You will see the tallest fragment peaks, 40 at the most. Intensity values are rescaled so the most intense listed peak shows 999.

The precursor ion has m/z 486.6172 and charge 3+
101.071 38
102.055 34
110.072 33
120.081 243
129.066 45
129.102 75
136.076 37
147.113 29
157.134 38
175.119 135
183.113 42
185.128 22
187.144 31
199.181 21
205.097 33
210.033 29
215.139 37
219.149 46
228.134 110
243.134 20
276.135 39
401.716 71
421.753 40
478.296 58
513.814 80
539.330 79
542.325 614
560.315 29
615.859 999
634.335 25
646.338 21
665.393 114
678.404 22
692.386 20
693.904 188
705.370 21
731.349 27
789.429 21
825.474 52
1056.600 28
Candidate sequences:
- AGVFGAIFRPPAVR (confidence 99%)
PTMs: none; Molecular formula: C69H108N20O15; Precursor error: -0.4 ppm; Matched intensity: 81%; Cleavages seen: 9 of 13; Organism: Cupriavidus necator; Order not shown by the fragments: F8-R9, P10-V13
Annotated peaks:
y1	175.119
y5	539.330
y7++	421.753
y8++	478.296
y9++	513.814
y10++	542.325
y11++	615.859
y12++	665.393
y13++	693.904
b2	129.066
b3	228.134
y6-NH3	678.404
y7-NH3	825.474
a2	101.071
int(AI-CO)	157.134
int(AI)	185.128
int(FG)	205.097
int(FGA)	276.135
imm F	120.081

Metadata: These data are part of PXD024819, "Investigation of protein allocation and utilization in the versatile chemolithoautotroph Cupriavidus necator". Sample source (organism): Cupriavidus necator H16. Sample details: strain: H16 (DSM 428); genome: GCA_000009285.2; material: whole cells; setting: chemostat steady state; medium: minimal medium, ammonium limitation (fructose carbon source); dilution rate: 0.20 per hour. Proteins were subjected to digestion with trypsin. Acquired on Q Exactive HF with HCD.